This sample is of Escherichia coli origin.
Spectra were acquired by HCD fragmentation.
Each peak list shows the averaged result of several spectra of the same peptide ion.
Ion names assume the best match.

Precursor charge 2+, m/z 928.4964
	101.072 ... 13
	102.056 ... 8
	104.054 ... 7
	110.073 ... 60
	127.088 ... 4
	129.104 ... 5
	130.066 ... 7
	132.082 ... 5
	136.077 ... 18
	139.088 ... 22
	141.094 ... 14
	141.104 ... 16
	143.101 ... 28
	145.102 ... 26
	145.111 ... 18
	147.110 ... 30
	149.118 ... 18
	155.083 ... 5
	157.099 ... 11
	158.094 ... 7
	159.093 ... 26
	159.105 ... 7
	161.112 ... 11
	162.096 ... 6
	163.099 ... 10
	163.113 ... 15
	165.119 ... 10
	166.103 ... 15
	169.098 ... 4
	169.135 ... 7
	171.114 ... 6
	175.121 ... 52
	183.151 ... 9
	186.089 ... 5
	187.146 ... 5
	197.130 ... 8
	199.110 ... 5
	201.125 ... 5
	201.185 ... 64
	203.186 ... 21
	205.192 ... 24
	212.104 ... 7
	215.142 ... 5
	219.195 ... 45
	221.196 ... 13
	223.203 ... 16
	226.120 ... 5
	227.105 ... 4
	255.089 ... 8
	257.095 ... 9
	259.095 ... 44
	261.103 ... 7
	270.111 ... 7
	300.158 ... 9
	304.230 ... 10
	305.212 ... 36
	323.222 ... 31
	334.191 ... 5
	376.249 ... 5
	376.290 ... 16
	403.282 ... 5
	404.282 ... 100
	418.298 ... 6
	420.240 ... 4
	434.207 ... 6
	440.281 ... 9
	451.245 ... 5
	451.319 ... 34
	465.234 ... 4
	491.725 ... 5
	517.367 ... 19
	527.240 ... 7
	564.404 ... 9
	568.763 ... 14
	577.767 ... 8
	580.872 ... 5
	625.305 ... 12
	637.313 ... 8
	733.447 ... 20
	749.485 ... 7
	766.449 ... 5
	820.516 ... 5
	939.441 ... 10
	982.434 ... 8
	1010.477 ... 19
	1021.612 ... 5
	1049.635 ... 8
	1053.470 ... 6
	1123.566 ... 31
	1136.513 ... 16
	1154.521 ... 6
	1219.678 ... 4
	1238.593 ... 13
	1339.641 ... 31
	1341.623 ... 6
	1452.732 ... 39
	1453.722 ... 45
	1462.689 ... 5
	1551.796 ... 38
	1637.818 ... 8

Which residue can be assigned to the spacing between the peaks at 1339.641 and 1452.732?
A gap of 113.091 fits leucine or isoleucine (L/I), residue mass 113.084.

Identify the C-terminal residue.
Residue: arginine (R).

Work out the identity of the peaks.
175.121 y1, 637.313 y4, 939.441 y8, 1010.477 y9, 1123.566 y10, 1238.593 y11, 1339.641 y12, 1452.732 y13, 404.282 b1, 517.367 b2, 733.447 b4, 1219.678 b10, 158.094 y1-NH3, 434.207 y3-NH3, 376.290 a1, 300.158 int(DIA), 102.056 imm E, 159.093 imm W, 305.212 intact tag, 1453.722 y13 M+1

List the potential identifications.
(itraq8)-VITDIAGSSAWFER
Match confidence: near certain, 99%

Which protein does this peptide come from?
Nicotinamide-nucleotide amidohydrolase PncC (pncC, P0A6G3), residues 38 to 51.

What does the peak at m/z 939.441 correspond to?
The identity of the m/z 939.441 peak is y8: the last 8 residues (GSSAWFER), charge 1+.

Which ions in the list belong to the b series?
b1, b2, b4 and b10.